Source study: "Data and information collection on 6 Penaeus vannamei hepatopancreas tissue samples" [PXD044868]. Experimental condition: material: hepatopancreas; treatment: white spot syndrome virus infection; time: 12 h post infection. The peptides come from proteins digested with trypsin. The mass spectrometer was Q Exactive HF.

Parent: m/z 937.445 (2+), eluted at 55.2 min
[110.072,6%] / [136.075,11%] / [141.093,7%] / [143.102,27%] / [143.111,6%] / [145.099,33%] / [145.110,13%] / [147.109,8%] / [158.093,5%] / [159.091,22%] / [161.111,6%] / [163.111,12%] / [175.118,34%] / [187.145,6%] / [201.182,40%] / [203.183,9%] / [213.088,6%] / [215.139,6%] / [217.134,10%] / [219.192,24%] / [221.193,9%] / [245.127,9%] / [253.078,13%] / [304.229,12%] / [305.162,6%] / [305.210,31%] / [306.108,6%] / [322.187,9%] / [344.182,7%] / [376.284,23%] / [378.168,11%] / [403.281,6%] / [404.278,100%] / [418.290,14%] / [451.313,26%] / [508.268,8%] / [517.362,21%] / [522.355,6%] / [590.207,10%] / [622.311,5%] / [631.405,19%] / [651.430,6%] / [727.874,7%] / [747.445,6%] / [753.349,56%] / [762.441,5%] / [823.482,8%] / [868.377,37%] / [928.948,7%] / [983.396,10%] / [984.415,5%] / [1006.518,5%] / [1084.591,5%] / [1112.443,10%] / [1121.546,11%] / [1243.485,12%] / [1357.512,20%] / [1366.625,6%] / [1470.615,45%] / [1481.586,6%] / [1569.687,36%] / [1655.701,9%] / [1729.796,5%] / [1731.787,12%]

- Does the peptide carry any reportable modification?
  Yes. Mods: an iTRAQ 8-plex tag on the N-terminus.

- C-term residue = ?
  R (arginine).

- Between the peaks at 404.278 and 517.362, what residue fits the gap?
  The gap is 113.084, which matches leucine or isoleucine (L/I), residue mass 113.084.

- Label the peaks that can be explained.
  y1: 175.118
y2: 322.187
y3: 508.268
y4: 622.311
y5: 753.349
y6: 868.377
y7: 983.396
y8: 1112.443
y9: 1243.485
y10: 1357.512
y11: 1470.615
b1: 404.278
b2: 517.362
b3: 631.405
b4: 762.441
b6: 1006.518
b7: 1121.546
b9: 1366.625
y1-NH3: 158.093
y2-NH3: 305.162
a1: 376.284
imm(W): 159.091
intact tag: 305.210

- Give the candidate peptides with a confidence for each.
  [+304.2054]-VLNMEDDMNWFR [99%]